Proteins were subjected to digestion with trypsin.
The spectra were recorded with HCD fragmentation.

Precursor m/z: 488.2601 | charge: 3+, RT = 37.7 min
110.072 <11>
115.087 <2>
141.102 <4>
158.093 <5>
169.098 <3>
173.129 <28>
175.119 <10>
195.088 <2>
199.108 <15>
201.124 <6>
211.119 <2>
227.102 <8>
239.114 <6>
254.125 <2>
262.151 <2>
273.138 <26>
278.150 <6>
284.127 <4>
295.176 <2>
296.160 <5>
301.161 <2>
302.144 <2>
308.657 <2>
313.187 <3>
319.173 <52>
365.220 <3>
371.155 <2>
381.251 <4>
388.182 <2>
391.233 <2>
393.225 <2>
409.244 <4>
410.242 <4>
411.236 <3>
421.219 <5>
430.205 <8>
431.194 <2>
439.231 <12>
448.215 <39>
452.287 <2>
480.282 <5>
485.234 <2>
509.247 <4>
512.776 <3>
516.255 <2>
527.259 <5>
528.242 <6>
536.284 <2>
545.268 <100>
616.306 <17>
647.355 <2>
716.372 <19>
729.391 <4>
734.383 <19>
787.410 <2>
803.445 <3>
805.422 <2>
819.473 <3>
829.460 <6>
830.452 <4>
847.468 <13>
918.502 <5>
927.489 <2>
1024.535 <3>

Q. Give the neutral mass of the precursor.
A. The calculation (m/z − 1.00728) × 3 returns 1461.758 Da.

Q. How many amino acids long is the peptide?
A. 14 residues long.

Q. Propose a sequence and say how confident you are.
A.
1. SLTHPPTIAPEGSR (near certain, 99%)

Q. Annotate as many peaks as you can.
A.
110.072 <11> [immonium H]
115.087 <2> [none]
141.102 <4> [int. AP-CO]
158.093 <5> [y1-NH3]
169.098 <3> [int. AP]
173.129 <28> [a2]
175.119 <10> [y1]
195.088 <2> [none]
199.108 <15> [int. PT]
201.124 <6> [b2]
211.119 <2> [int. TH-CO]
227.102 <8> [int. PE]
239.114 <6> [int. TH]
254.125 <2> [none]
262.151 <2> [y2]
273.138 <26> [y5++]
278.150 <6> [int. PPT-H2O]
284.127 <4> [int. PEG]
295.176 <2> [none]
296.160 <5> [int. PPT]
301.161 <2> [y3-H2O]
302.144 <2> [y3-NH3]
308.657 <2> [y6++]
313.187 <3> [none]
319.173 <52> [y3]
365.220 <3> [none]
371.155 <2> [int. PEGS]
381.251 <4> [none]
388.182 <2> [none]
391.233 <2> [none]
393.225 <2> [none]
409.244 <4> [int. PPTI]
410.242 <4> [none]
411.236 <3> [a4]
421.219 <5> [b4-H2O]
430.205 <8> [y4-H2O]
431.194 <2> [y4-NH3]
439.231 <12> [b4]
448.215 <39> [y4]
452.287 <2> [none]
480.282 <5> [int. PPTIA]
485.234 <2> [none]
509.247 <4> [none]
512.776 <3> [y10++]
516.255 <2> [none]
527.259 <5> [y5-H2O]
528.242 <6> [y5-NH3]
536.284 <2> [b5]
545.268 <100> [y5]
616.306 <17> [y6]
647.355 <2> [none]
716.372 <19> [b7-H2O]
729.391 <4> [y7]
734.383 <19> [b7]
787.410 <2> [none]
803.445 <3> [none]
805.422 <2> [none]
819.473 <3> [a8]
829.460 <6> [b8-H2O]
830.452 <4> [none]
847.468 <13> [b8]
918.502 <5> [b9]
927.489 <2> [y9]
1024.535 <3> [y10]